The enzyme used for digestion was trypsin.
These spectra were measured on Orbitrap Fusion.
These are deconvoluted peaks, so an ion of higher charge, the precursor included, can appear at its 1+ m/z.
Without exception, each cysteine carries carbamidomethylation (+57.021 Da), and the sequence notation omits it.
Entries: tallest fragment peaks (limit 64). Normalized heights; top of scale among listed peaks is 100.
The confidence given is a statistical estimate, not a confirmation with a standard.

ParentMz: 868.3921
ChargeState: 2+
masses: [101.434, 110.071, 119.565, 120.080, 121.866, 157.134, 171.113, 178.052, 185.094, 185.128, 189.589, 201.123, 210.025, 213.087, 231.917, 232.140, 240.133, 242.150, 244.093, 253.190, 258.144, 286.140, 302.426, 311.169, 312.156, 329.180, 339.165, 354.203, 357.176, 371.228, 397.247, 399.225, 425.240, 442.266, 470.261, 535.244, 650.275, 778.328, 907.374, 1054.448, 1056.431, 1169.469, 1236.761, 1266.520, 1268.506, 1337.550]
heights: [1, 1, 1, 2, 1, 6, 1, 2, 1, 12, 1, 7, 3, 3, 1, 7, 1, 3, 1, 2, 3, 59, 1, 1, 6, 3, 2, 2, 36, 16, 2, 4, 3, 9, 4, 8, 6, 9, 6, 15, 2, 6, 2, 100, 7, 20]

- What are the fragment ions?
  232.14 -> y2 +GR, 535.24 -> y5 +SSE, 650.28 -> y6 +D, 778.33 -> y7 +Q, 907.37 -> y8 +E, 1054.45 -> y9 +F, 1169.47 -> y10 +D, 1266.52 -> y11 +P, 1337.55 -> y12 +A, 171.11 -> b2 +LG, 286.14 -> b3 +D, 399.23 -> b4 +I, 470.26 -> b5 +A, 258.14 -> a3, 371.23 -> a4, 442.27 -> a5, 157.13 -> internal-IA-CO, 185.13 -> internal-IA, 213.09 -> internal-PD, 244.09 -> internal-QD, 357.18 -> internal-GDIA, 120.08 -> Imm-F

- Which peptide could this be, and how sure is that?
  LGDIAPDFEQDSSEGR
Assignment confidence: very strong, 99%

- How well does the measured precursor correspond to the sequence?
  The calculated m/z comes out at 868.3921, for an error of 0.0 ppm.

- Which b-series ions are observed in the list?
  b2, b3, b4 and b5.